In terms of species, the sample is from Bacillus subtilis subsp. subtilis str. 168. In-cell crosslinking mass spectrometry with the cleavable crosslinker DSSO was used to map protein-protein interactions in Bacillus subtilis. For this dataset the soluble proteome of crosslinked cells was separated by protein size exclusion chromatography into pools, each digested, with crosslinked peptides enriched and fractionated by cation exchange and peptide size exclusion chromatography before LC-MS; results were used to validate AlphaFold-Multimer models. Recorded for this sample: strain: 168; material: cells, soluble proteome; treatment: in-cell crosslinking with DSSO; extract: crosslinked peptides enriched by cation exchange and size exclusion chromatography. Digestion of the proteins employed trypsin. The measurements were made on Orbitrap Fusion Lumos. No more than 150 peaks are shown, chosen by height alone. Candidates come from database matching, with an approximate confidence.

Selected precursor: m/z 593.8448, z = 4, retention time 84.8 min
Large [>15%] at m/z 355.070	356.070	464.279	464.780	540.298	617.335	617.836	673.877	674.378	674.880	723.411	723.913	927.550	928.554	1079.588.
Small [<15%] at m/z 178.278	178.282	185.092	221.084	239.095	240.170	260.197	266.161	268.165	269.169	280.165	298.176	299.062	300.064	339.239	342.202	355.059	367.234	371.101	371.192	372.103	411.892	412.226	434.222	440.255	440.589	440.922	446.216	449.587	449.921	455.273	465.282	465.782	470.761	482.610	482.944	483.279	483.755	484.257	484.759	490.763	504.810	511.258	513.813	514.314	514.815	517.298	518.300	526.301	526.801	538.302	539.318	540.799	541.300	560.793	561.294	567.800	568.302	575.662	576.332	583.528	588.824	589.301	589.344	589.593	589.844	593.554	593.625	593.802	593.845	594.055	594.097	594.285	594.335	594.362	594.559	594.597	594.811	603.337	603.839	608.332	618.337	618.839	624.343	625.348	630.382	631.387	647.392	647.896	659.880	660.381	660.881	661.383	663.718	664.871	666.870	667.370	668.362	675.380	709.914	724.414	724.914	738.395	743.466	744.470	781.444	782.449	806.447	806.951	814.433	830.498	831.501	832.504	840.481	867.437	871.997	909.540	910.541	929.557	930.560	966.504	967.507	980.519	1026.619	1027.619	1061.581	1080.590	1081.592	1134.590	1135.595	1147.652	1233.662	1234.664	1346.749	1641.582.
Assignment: HKPDFIEVLPGIVPSLIQEIK
Confidence in the match: 99%
Could also be: none
Theoretical neutral mass: 2371.3515 Da; Mass error: -0.6 ppm; Matched intensity: 83%; Backbone bonds with an ion: 14 of 20; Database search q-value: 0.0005; Protein: Glycerol uptake operon antiterminator regulatory protein (glpP, P30300); Organism: Bacillus subtilis; Measured neutral mass: 2371.350 Da; Residues whose order the peaks leave open: H1-K2, P3-I6, Q18-E19, I20-K21
Peak labels:
y2 260.20
y4 517.30
y5 630.38
y6 743.47
y7 830.50
y8 927.55
y8(2+) 464.28
y9 1026.62
y9(2+) 513.81
y12(2+) 647.39
b2 266.16
b6 738.40
b7 867.44
b7(2+) 434.22
b8 966.50
b8(2+) 483.76
b9 1079.59
b9(2+) 540.30
b10(2+) 588.82
b11 1233.66
b11(2+) 617.34
b11(3+) 411.89
b12 1346.75
b12(2+) 673.88
b12(3+) 449.59
b13(2+) 723.41
b13(3+) 482.61
b16(2+) 872.00
y8-H2O 909.54
y8-H2O(2+) 455.27
y9-H2O(2+) 504.81
b9-H2O 1061.58
b11-H2O(2+) 608.33
b12-H2O(2+) 664.87
b15-H2O(2+) 806.45
p-H2O(4+) 589.34
p-NH3(4+) 589.59
p(4+) 593.85
PS internal 185.09
LPG internal 268.17
PSL-H2O internal 280.17
PSL internal 298.18
IEV internal 342.20
VLPG internal 367.23
IQE internal 371.19
PSLIQ internal 539.32
PSLIQE internal 668.36
LPG internal M+1 269.17
b11(3+) M+1 412.23
b12(3+) M+1 449.92
y8(2+) M+1 464.78
y8(2+) M+2 465.28
y8(2+) M+3 465.78
b13(3+) M+1 482.94
b13(3+) M+2 483.28
b8(2+) M+1 484.26
b8(2+) M+2 484.76
y9(2+) M+1 514.31
y9(2+) M+2 514.82
y4 M+1 518.30
b9(2+) M+1 540.80
b9(2+) M+2 541.30
p-NH3(4+) M+1 589.84
p(4+) M+1 594.10
b11(2+) M+1 617.84
b11(2+) M+2 618.34
b11(2+) M+3 618.84
y5 M+1 631.39
y12(2+) M+1 647.90
b12(2+) M+1 674.38
b12(2+) M+2 674.88
b12(2+) M+3 675.38
b13(2+) M+1 723.91
b13(2+) M+2 724.41
b13(2+) M+3 724.91
y6 M+1 744.47
b15-H2O(2+) M+1 806.95
y7 M+1 831.50
y7 M+2 832.50
y8-H2O M+1 910.54
y8 M+1 928.55
y8 M+2 929.56
y8 M+3 930.56
b8 M+1 967.51
y9 M+1 1027.62
b9 M+1 1080.59
b9 M+2 1081.59
b11 M+1 1234.66